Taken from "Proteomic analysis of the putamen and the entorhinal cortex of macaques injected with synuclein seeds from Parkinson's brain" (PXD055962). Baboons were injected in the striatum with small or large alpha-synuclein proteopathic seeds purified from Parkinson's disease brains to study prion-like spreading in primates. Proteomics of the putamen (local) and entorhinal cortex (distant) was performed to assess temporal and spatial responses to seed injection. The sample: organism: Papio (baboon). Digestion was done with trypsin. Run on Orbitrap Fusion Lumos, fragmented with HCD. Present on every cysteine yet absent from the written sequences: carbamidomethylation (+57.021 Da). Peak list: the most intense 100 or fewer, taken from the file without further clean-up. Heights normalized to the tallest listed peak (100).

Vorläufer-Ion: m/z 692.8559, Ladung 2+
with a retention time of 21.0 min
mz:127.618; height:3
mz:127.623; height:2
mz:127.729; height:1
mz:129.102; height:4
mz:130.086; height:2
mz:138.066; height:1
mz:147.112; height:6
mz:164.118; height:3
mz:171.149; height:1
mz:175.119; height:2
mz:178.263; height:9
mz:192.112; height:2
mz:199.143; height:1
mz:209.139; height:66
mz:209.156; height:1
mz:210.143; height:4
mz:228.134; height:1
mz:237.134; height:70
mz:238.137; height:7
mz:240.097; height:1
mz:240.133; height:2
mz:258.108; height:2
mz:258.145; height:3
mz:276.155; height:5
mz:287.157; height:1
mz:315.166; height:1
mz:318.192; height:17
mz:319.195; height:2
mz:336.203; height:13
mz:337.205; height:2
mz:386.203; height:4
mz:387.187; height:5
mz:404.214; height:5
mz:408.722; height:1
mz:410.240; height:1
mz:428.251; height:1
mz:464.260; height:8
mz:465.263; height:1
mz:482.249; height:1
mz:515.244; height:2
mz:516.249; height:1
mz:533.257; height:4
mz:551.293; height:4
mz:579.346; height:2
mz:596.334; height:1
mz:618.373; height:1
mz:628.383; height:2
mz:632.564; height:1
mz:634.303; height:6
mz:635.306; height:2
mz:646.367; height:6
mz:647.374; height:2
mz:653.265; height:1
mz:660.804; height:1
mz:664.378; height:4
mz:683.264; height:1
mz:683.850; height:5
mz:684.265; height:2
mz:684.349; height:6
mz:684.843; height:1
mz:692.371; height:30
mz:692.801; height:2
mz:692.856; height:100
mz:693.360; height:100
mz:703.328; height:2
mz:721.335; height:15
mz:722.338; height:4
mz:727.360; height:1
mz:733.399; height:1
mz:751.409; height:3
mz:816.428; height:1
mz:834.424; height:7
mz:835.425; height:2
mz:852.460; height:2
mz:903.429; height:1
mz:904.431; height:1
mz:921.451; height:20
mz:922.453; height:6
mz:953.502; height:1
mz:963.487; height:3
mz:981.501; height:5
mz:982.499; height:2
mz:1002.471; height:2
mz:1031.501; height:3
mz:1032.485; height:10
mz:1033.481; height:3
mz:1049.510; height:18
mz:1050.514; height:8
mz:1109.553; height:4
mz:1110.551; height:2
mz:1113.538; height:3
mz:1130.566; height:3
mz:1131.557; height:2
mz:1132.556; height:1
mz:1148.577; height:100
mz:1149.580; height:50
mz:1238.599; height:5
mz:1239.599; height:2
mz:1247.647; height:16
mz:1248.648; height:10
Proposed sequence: HVVQSISTEQEK 99%
PTMs: none
Mass error: -1.6 ppm
Intensity explained: 90%
Cleavages seen: 11 of 11
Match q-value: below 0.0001
From protein: ATP synthase subunit b (ATP5PB, A0A096N2L0)
Fragment annotation:
129.102 → y1-18
130.086 → y1-17
147.112 → y1
171.149 → VV-28 internal
199.143 → VV internal
209.139 → a2
210.143 → a2 13C
228.134 → VQ internal
237.134 → b2
238.137 → b2 13C
240.097 → EQ-18 internal
258.108 → EQ internal
258.145 → y2-18
276.155 → y2
315.166 → VQS internal
318.192 → b3-18
319.195 → b3-18 13C
336.203 → b3
337.205 → b3 13C
386.203 → y3-18
387.187 → y3-17
404.214 → y3
428.251 → VQSI internal
464.260 → b4
465.263 → b4 13C
482.249 → b9-18(2+)
515.244 → y4-18
516.249 → y4-18 13C
533.257 → y4
551.293 → b5
634.303 → y5
635.306 → y5 13C
646.367 → b6-18
647.374 → b6-18 13C
664.378 → b6
683.850 → parent-18(2+)
684.349 → parent-17(2+)
692.856 → parent(2+)
693.360 → parent(2+) 13C
703.328 → y6-18
721.335 → y6
722.338 → y6 13C
733.399 → b7-18
751.409 → b7
834.424 → y7
835.425 → y7 13C
852.460 → b8
904.431 → y8-17
921.451 → y8
922.453 → y8 13C
953.502 → a9
963.487 → b9-18
981.501 → b9
982.499 → b9 13C
1031.501 → y9-18
1032.485 → y9-17
1033.481 → y9-17 13C
1049.510 → y9
1050.514 → y9 13C
1109.553 → b10
1110.551 → b10 13C
1130.566 → y10-18
1148.577 → y10
1149.580 → y10 13C
1238.599 → b11
1239.599 → b11 13C
1247.647 → y11
1248.648 → y11 13C